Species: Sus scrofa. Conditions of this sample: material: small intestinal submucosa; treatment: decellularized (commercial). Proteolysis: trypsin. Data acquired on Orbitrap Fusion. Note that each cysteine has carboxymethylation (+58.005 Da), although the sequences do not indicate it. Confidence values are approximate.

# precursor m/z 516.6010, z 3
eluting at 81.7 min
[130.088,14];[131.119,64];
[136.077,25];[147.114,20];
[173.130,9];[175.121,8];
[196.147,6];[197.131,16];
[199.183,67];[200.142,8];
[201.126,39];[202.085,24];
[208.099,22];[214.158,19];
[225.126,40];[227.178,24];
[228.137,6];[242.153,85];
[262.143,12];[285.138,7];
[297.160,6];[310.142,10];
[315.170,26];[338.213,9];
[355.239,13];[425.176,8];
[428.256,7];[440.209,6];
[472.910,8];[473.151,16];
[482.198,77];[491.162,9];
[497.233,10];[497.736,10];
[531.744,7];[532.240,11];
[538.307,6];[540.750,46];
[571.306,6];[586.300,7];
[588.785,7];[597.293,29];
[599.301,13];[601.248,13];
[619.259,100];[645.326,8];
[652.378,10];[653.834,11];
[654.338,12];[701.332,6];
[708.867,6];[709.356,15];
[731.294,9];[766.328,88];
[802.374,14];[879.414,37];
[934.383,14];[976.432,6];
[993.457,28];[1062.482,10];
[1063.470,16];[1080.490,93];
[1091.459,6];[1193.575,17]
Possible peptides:
#1 LQLLSNLFHGM[Dioxidation]DK (probable)
Modified residues: dioxidation on M11
Formula: C68H110N18O21S
Calculated mass: 1546.7814 Da
Error: -0.1 ppm
Explained intensity: 82%
Protein match: Eukaryotic translation initiation factor 3 subunit M (EIF3M, A0A8D0MDK4)
Location: 132-144
Protein's organism: Sus scrofa
Measured neutral mass: 1546.781 Da
Order not fixed by the main ion series: L1-Q2
Fragment matches:
[130.088,14] [y1-NH3];[131.119,64] [unknown];
[136.077,25] [unknown];[147.114,20] [y1];
[173.130,9] [int. LS-CO];[175.121,8] [unknown];
[196.147,6] [unknown];[197.131,16] [unknown];
[199.183,67] [int. LL-CO];[200.142,8] [int. NL-CO];
[201.126,39] [int. LS];[202.085,24] [int. SN];
[208.099,22] [unknown];[214.158,19] [a2];
[225.126,40] [b2-NH3];[227.178,24] [int. LL];
[228.137,6] [int. NL];[242.153,85] [b2];
[262.143,12] [y2];[285.138,7] [int. FH];
[297.160,6] [int. LSN-H2O];[310.142,10] [unknown];
[315.170,26] [int. LSN];[338.213,9] [b3-NH3];
[355.239,13] [b3];[425.176,8] [y3];
[428.256,7] [int. LLSN];[440.209,6] [y7^2];
[472.910,8] [unknown];[473.151,16] [int. HGM[Dioxidation]D];
[482.198,77] [y4];[491.162,9] [unknown];
[497.233,10] [y8^2];[497.736,10] [y8^2 13C];
[531.744,7] [y9-H2O^2];[532.240,11] [y9-NH3^2];
[538.307,6] [unknown];[540.750,46] [y9^2];
[571.306,6] [unknown];[586.300,7] [unknown];
[588.785,7] [y10-NH3^2];[597.293,29] [y10^2];
[599.301,13] [unknown];[601.248,13] [y5-H2O];
[619.259,100] [y5];[645.326,8] [y11-NH3^2];
[652.378,10] [b6-NH3];[653.834,11] [y11^2];
[654.338,12] [y11^2 13C];[701.332,6] [unknown];
[708.867,6] [unknown];[709.356,15] [y12-NH3^2];
[731.294,9] [unknown];[766.328,88] [y6];
[802.374,14] [unknown];[879.414,37] [y7];
[934.383,14] [unknown];[976.432,6] [y8-NH3];
[993.457,28] [y8];[1062.482,10] [y9-H2O];
[1063.470,16] [y9-NH3];[1080.490,93] [y9];
[1091.459,6] [unknown];[1193.575,17] [y10]